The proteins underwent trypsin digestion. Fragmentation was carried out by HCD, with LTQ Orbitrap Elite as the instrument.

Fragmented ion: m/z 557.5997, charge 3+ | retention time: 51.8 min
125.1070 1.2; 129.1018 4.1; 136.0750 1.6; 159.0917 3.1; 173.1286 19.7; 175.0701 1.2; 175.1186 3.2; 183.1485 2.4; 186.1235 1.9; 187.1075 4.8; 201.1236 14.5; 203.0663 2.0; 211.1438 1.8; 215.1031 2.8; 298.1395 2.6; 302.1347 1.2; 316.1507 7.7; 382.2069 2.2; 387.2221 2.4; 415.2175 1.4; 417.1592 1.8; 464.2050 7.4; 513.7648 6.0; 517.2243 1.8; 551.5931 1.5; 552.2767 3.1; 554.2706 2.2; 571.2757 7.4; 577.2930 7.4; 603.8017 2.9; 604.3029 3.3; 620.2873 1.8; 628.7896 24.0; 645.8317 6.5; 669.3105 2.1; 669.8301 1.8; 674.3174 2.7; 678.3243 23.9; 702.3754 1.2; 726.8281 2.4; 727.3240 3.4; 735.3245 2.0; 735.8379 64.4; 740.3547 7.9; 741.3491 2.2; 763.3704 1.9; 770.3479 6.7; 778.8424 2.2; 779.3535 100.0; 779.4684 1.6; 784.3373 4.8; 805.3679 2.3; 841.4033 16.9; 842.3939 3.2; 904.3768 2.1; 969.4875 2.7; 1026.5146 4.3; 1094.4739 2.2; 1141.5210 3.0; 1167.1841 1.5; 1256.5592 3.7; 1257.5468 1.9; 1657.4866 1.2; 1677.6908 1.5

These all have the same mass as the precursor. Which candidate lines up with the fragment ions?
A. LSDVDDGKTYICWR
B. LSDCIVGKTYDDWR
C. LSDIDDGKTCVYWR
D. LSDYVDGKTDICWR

The answer is A. Matches among the b and y ions: 18 for A, 6 for B, 6 for C and 9 for D.

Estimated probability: 99%
Fragment assignments:
m/z 136.0750: immonium Y
m/z 159.0917: immonium W
m/z 173.1286: a2
m/z 175.0701: internal SD-CO
m/z 175.1186: y1
m/z 186.1235: internal GK
m/z 187.1075: internal DV-CO
m/z 201.1236: b2
m/z 203.0663: internal SD
m/z 215.1031: internal DV
m/z 298.1395: b3-H2O
m/z 302.1347: internal SDV
m/z 316.1507: b3
m/z 387.2221: a4
m/z 415.2175: b4
m/z 417.1592: internal SDVD
m/z 464.2050: y3
m/z 513.7648: y8++
m/z 551.5931: precursor-H2O+++
m/z 571.2757: y9++
m/z 577.2930: y4
m/z 604.3029: b11++
m/z 628.7896: y10++
m/z 669.3105: y11-H2O++
m/z 678.3243: y11++
m/z 726.8281: y12-H2O++
m/z 727.3240: y12-NH3++
m/z 735.8379: y12++
m/z 740.3547: y5
m/z 770.3479: y13-H2O++
m/z 779.3535: y13++
m/z 841.4033: y6
m/z 969.4875: y7
m/z 1026.5146: y8
m/z 1256.5592: y10